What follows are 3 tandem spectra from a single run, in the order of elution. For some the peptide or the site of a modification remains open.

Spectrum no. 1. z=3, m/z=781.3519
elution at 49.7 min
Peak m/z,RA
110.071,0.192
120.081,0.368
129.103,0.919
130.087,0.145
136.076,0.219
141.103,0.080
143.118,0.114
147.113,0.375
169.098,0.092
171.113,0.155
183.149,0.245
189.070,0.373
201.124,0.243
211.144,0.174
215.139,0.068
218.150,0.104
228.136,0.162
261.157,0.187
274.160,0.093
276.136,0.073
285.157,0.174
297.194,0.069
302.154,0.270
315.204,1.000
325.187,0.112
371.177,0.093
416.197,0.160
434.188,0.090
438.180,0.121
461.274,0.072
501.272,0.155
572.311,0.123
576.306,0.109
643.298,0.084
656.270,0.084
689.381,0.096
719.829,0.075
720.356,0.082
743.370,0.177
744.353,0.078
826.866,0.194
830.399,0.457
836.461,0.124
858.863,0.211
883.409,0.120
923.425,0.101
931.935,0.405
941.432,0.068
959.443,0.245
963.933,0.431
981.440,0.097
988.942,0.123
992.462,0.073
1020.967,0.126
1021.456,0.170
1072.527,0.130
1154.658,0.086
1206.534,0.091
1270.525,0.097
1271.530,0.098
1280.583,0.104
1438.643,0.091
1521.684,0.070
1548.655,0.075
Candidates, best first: {"MGINPIMM[Oxidation]SAGELESGNAGEPAK with a sodium ion in place of a proton (+21.982 Da) (unlocalised)": "55%", "MGINPIM[Oxidation]MSAGELESGNAGEPAK with a sodium ion in place of a proton (+21.982 Da); the site is not settled": "35%"}
Ion assignments, taking the likeliest candidate:
129.103 → y1-H2O
130.087 → y1-NH3
141.103 → int PA-CO
143.118 → int GI-CO
147.113 → y1
169.098 → int PA
171.113 → int GI
183.149 → int PI-CO
189.070 → b2
201.124 → y2-NH3
211.144 → int PI
218.150 → y2
228.136 → int IN
274.160 → a3
285.157 → int GIN
297.194 → y3-H2O
302.154 → b3
315.204 → y3
325.187 → int INP
416.197 → b4
501.272 → y5
572.311 → y6
719.829 → y15++
743.370 → y8
826.866 → y17-CH4SO++
830.399 → y9
858.863 → y17++
931.935 → y19-CH4SO++
941.432 → y10-H2O
959.443 → y10
963.933 → y19++
1020.967 → y20++
1072.527 → y11
1206.534 → y12-NH3
1270.525 → b12
1271.530 → b12 isotope
1280.583 → y13
1438.643 → y15
1521.684 → y16-CH4SO

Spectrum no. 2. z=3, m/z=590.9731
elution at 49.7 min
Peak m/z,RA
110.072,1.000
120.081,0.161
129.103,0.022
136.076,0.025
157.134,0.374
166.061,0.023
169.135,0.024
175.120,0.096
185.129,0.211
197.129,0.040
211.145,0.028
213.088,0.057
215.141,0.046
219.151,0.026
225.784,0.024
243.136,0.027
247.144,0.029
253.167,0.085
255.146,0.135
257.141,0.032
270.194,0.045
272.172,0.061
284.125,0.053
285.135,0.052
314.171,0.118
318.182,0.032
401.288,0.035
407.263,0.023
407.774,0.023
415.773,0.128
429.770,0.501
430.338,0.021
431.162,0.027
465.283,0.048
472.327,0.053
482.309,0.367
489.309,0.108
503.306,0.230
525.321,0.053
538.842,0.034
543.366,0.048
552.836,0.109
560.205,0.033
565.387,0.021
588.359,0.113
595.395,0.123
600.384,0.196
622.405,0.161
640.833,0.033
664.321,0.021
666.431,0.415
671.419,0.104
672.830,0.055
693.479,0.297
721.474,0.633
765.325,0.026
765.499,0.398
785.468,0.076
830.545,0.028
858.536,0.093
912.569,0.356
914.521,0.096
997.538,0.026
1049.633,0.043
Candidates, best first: {"AIELPDAM[Oxidation]ENAGAALIR": "90%"}
Modified residues: oxidation on M8 | Bond coverage: 11 of 16 | Order taken from the database: A1-I2, P5-M8
Ion assignments:
157.134 → a2
175.120 → y1
185.129 → b2
270.194 → y2-H2O
314.171 → b3
401.288 → y3
472.327 → y4
543.366 → y5
600.384 → y6
640.833 → y13-CH4SO++
664.321 → y13-NH3++
671.419 → y7
672.830 → y13++
785.468 → y8
914.521 → y9
997.538 → y10-CH4SO

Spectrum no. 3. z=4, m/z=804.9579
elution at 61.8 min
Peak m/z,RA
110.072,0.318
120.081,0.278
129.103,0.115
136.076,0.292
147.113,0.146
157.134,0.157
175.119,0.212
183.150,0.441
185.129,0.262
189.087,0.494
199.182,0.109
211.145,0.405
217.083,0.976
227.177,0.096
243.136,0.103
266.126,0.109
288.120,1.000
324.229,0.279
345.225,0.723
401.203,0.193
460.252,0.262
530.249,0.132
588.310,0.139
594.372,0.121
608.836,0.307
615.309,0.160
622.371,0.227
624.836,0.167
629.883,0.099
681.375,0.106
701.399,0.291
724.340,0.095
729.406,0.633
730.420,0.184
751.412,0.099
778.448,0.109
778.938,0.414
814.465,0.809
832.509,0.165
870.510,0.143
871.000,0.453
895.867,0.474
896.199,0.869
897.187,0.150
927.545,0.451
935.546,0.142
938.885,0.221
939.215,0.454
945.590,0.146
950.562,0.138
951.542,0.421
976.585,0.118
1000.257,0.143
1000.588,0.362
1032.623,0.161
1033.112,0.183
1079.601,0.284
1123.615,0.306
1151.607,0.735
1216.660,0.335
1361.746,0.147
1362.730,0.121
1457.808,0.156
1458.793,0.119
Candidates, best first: {"SEALEPTRPAVPILLAVGAIHQHLIQN[Deamidated]GLR via the M+2 peak": "90%"}
Modified residues: deamidation on N27 | Bond coverage: 18 of 29 | Order taken from the database: S1-E2, P6-V11, L15-A16, G18-I20, H23-L24, G28-L29
Ion assignments:
110.072 → immonium H
157.134 → int AL-CO
175.119 → y1
183.150 → int PI-CO
185.129 → int AL
189.087 → a2
199.182 → int IL-CO
211.145 → int PI
217.083 → b2
227.177 → int IL
243.136 → int LE
266.126 → int HQ
288.120 → b3
324.229 → int PIL
345.225 → y3
401.203 → b4
460.252 → y4
530.249 → b5
588.310 → y5
608.836 → y10++
622.371 → int PTRPAV
624.836 → b12++
681.375 → b13++
701.399 → y6
729.406 → y13++
778.938 → y14++
870.510 → b17-H2O++
871.000 → y16++
895.867 → y25+++
896.199 → y25+++ isotope
927.545 → y17++
938.885 → y26+++
939.215 → y26+++ isotope
951.542 → y8
976.585 → y27+++
1000.257 → y28+++
1000.588 → y28+++ isotope
1032.623 → y19++
1079.601 → y9
1123.615 → a11
1151.607 → b11
1216.660 → y10
1361.746 → b13
1457.808 → y13

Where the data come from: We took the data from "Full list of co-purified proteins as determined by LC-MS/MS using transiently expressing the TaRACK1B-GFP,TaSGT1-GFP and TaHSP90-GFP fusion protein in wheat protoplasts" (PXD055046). The specimen is from Triticum aestivum. Sample details: material: protoplasts; genotype: transient expression of TaSGT1-GFP; treatment: bait TaSGT1-GFP; time: 16 h after transfection; extract: immunoprecipitation eluate. Peptides were generated by digestion with trypsin. Peptides were fragmented with HCD.